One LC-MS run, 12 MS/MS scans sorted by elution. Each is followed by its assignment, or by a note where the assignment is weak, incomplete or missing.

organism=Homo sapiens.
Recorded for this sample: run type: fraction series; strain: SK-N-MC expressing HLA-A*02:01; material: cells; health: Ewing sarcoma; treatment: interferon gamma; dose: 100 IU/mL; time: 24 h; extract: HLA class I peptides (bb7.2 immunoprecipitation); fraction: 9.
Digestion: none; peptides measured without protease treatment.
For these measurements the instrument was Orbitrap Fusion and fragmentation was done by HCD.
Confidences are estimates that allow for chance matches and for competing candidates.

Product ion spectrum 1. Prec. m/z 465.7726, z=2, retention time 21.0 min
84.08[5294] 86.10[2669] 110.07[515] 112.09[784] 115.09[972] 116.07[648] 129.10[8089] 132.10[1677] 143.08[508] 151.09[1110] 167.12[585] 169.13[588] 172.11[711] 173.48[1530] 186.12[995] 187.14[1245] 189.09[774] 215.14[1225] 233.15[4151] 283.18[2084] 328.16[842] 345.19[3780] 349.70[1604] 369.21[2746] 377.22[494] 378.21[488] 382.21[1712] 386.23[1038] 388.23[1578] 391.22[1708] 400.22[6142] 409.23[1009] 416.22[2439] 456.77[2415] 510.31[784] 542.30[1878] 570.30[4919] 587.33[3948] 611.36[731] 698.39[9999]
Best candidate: STRAPGKTL
Assignment confidence: 0.95
Fragment ions: 84.08 imm(K-NH3); 86.10 imm(L/I); 112.09 imm(R-NH3); 132.10 y1; 186.12 internal GK; 189.09 b2; 215.14 y2-H2O; 233.15 y2; 283.18 internal PGK; 328.16 b3-NH3; 345.19 b3; 349.70 b7(2+); 388.23 a4; 391.22 b8-H2O(2+); 400.22 b8(2+); 416.22 b4; 456.77 p-H2O(2+); 542.30 a6; 570.30 b6; 698.39 b7

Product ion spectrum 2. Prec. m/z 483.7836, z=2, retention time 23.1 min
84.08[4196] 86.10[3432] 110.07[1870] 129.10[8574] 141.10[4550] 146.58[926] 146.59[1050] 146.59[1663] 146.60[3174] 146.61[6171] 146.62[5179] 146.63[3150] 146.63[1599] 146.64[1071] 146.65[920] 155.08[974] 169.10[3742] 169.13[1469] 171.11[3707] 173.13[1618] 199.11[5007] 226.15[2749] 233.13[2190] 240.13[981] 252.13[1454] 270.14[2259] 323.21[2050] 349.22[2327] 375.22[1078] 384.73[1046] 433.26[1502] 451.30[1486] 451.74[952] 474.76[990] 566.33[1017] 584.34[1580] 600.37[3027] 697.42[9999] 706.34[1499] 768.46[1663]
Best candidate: TPAPPKKDI
Assignment confidence: 0.90
Fragment ions: 84.08 imm(K-NH3); 86.10 imm(L/I); 171.11 a2; 199.11 b2; 252.13 b3-H2O; 270.14 b3; 323.21 internal PPK; 349.22 y6(2+); 375.22 y3; 384.73 y7(2+); 433.26 y8(2+); 451.30 internal PPKK; 566.33 internal PPKKD; 600.37 y5; 697.42 y6; 768.46 y7

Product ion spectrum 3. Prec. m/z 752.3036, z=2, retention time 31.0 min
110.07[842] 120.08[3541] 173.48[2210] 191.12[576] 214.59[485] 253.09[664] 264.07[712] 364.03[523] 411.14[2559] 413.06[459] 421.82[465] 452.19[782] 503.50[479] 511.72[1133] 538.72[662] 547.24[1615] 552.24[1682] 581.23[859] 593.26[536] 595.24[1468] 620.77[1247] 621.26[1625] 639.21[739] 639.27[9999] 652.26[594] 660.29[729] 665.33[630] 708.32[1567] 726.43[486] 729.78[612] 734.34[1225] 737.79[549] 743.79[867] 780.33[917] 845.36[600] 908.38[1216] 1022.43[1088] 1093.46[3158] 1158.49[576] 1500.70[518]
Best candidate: not identified

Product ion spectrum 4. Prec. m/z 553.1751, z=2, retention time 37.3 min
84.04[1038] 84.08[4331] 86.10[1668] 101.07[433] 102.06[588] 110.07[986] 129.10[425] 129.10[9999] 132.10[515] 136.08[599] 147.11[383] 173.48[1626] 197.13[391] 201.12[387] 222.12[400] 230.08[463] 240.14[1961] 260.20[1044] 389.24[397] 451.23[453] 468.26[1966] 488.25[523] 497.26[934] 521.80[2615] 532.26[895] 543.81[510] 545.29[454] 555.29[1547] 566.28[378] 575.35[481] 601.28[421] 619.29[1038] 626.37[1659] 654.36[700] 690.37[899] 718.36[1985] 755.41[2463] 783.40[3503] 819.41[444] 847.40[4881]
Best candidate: unidentified

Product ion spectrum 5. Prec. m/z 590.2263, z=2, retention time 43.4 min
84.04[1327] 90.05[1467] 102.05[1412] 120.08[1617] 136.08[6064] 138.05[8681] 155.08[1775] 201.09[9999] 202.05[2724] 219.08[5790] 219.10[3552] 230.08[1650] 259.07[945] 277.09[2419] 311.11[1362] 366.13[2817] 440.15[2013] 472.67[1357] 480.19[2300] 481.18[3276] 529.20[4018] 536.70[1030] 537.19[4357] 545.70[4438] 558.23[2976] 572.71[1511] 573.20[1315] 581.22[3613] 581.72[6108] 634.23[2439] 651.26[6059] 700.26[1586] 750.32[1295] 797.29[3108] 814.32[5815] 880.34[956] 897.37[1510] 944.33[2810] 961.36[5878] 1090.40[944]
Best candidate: no peptide assigned

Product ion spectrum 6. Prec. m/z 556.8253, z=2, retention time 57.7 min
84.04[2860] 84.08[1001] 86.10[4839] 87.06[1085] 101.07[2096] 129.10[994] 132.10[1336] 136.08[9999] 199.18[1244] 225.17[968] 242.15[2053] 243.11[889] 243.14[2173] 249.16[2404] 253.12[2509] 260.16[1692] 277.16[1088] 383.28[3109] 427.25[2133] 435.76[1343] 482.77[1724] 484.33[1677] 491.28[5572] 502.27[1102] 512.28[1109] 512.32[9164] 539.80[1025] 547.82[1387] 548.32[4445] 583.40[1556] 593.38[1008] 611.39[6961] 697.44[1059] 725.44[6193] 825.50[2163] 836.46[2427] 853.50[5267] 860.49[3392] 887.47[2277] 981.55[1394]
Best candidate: RIIVEGGGAVAA
Assignment confidence: 0.85
Lower-ranked matches: KLQQLQNQI (0.05)
Different peptides fit this precursor.
Fragment ions, assuming the first: 84.04 imm(E-H2O); 86.10 imm(L/I); 242.15 y3-H2O; 243.11 internal GGGA; 260.16 y3; 383.28 b3; 427.25 b9(2+); 502.27 y7; 547.82 p-H2O(2+); 548.32 p-NH3(2+); 583.40 a5; 593.38 b5-H2O; 611.39 b5; 697.44 a7; 725.44 b7; 825.50 a9; 853.50 b9

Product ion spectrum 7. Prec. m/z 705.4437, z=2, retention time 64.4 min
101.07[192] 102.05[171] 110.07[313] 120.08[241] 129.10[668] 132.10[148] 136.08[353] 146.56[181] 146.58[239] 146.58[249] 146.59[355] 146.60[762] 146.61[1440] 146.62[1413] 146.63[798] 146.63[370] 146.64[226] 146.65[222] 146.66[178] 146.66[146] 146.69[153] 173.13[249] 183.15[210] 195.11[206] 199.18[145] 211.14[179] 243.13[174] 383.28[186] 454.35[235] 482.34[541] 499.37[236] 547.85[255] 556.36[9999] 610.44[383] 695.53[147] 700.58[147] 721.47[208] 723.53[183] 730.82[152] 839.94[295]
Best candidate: no reliable match

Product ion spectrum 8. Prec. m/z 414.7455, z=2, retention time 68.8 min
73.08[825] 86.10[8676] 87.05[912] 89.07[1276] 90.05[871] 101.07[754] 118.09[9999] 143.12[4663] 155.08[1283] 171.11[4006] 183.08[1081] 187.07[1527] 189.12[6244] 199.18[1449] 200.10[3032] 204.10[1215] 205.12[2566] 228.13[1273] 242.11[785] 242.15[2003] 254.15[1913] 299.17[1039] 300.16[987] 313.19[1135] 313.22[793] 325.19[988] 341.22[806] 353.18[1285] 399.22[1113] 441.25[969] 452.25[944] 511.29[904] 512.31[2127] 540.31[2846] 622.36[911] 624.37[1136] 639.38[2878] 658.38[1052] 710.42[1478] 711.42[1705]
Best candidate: AVSPGVLSV
Assignment confidence: 0.70
Lower-ranked matches: VAAAPTLVS (0.05); other (0.25)
Different peptides fit this precursor.
Fragment ions, assuming the first: 86.10 imm(L/I); 118.09 y1; 143.12 a2; 155.08 internal PG; 171.11 b2; 205.12 y2; 242.11 internal SPG; 254.15 internal PGV; 511.29 b6; 624.37 b7; 658.38 y7

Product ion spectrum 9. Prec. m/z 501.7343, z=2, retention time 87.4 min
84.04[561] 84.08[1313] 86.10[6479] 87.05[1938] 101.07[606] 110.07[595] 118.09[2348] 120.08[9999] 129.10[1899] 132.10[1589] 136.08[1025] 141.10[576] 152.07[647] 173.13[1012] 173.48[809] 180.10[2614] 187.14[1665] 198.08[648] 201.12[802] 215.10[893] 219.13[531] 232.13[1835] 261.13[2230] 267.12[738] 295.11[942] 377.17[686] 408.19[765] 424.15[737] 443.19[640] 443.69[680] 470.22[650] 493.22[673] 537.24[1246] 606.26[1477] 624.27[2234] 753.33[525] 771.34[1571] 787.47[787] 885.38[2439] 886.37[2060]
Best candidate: IM[Oxidation]FESFNV
Assignment confidence: 0.98
Fragment ions: 84.04 imm(E-H2O); 86.10 imm(L/I); 87.05 imm(N); 118.09 y1; 120.08 imm(F); 215.10 y2-NH3; 232.13 y2; 261.13 b2; 267.12 internal M[Oxidation]F-CO; 295.11 internal M[Oxidation]F; 408.19 b3; 424.15 internal M[Oxidation]FE; 493.22 p-NH3(2+); 537.24 b4; 606.26 b5-H2O; 624.27 b5; 753.33 b6-H2O; 771.34 b6; 885.38 b7

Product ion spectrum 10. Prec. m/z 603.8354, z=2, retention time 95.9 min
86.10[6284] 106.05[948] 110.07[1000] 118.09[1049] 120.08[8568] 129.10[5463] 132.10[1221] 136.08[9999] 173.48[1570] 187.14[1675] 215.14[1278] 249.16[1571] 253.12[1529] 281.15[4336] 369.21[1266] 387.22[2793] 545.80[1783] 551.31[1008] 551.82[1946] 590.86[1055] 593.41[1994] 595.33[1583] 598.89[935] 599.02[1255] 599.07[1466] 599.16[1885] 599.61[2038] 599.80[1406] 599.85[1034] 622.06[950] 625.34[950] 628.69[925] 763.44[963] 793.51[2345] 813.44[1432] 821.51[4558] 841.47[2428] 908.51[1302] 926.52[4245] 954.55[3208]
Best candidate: TLTEPTGLLYV
Assignment confidence: 0.85
Lower-ranked matches: other (0.15)
Fragment ions: 86.10 imm(L/I); 118.09 y1; 136.08 imm(Y); 187.14 a2; 215.14 b2; 281.15 y2; 369.21 internal PTGL; 813.44 b8; 908.51 b9-H2O; 926.52 b9

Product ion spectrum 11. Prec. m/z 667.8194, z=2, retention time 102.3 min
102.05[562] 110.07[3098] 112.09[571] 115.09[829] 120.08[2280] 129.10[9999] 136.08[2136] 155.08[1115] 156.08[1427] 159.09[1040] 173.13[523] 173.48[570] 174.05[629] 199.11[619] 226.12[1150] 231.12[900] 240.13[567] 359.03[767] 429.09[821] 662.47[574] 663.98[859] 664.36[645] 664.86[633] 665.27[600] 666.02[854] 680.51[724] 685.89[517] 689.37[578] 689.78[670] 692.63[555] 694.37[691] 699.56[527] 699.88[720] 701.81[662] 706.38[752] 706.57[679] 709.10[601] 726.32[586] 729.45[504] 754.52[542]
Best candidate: unidentified

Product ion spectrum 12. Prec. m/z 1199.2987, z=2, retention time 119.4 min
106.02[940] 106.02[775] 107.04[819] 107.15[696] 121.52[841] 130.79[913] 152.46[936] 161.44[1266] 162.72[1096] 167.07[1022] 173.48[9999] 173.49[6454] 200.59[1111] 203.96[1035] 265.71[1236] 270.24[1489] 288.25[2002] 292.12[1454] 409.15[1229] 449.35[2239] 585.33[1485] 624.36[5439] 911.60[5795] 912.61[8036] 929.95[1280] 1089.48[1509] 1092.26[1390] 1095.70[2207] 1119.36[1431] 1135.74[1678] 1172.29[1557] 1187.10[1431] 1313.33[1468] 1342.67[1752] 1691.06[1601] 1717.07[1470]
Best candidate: unknown